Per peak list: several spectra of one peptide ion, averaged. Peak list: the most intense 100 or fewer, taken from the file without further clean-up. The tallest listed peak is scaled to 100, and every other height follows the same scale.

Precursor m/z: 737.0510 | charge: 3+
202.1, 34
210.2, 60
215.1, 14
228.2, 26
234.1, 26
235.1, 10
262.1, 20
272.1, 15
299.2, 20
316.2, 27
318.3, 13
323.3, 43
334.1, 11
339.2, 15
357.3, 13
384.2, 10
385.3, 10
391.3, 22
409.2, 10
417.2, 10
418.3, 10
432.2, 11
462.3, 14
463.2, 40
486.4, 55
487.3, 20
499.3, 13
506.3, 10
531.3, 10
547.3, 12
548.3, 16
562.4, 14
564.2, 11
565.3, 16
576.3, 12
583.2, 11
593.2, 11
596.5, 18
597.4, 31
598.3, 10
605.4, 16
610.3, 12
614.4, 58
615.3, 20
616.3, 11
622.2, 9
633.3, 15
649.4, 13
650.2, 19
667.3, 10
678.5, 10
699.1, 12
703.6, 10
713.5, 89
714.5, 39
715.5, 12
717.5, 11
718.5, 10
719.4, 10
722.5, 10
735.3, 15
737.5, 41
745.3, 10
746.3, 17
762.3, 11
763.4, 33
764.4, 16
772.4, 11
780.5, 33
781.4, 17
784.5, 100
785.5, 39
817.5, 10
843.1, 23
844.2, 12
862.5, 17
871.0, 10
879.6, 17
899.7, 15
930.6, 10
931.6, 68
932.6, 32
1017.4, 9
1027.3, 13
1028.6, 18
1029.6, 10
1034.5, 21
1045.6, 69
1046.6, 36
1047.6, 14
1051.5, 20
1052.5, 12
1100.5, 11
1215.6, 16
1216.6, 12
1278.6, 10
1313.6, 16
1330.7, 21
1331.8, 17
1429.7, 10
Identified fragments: b2 202.1, b3-NH3 299.2, b3 316.2, y3 323.3, y6²⁺ 357.3, b4 463.2, y4 486.4, y4 13C 487.3, b5-NH3 593.2, y5-NH3 597.4, y5-NH3 13C 598.3, b5 610.3, y5 614.4, y5 13C 615.3, b6 667.3, y6 713.5, y6 13C 714.5, b7-NH3 763.4, b7-NH3 13C 764.4, b7 780.5, b7 13C 781.4, y7 784.5, y7 13C 785.5, b16²⁺ or b8-NH3 862.5, y8 931.6, y8 13C 932.6, y9-NH3 1028.6, y9-NH3 13C 1029.6, y9 1045.6, y9 13C 1046.6, b10 1051.5, b10 13C 1052.5, b12 1278.6, y12 1330.7, y12 13C 1331.8
Assignment: NSNFFGLVDGLNFAVQYL(+6.02)GK 99%
Modified residues: a heavy SILAC label on L18
Theoretical neutral mass: 2208.1311 Da
Organism: Escherichia coli

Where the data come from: The biological material was derived from Escherichia coli. Precursor fragmentation: HCD. Fragment tolerance: 0.5 m/z.